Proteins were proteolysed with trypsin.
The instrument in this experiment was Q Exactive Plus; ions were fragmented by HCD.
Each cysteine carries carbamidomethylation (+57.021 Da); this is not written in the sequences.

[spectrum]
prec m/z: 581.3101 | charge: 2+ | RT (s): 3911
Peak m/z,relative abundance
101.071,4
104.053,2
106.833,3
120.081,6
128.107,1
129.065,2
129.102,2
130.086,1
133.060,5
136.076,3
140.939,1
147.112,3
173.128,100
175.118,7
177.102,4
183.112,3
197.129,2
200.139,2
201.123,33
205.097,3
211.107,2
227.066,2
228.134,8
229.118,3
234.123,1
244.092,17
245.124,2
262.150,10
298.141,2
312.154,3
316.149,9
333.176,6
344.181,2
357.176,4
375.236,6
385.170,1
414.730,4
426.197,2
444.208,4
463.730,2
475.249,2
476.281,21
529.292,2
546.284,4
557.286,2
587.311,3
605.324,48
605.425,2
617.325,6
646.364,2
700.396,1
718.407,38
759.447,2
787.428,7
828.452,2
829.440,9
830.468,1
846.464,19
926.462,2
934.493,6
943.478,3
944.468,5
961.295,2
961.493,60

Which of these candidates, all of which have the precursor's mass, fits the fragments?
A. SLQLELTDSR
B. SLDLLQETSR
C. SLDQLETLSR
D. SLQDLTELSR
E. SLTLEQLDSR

C fits best.

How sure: confident, 99%
Peaks accounted for:
- immonium Q, 101.071
- a2, 173.128
- y1, 175.118
- b2-H2O, 183.112
- b2, 201.123
- internal LD, 229.118
- internal DQ, 244.092
- y2-NH3, 245.124
- y2, 262.150
- b3-H2O, 298.141
- b3, 316.149
- internal LET, 344.181
- internal LDQ, 357.176
- y3, 375.236
- y7-H2O^2, 414.730
- b4-H2O, 426.197
- b4, 444.208
- y4, 476.281
- b5, 557.286
- y5-H2O, 587.311
- y5, 605.324
- y6-H2O, 700.396
- y6, 718.407
- y7-H2O, 828.452
- y7-NH3, 829.440
- y7, 846.464
- y8-H2O, 943.478
- y8-NH3, 944.468
- y8, 961.493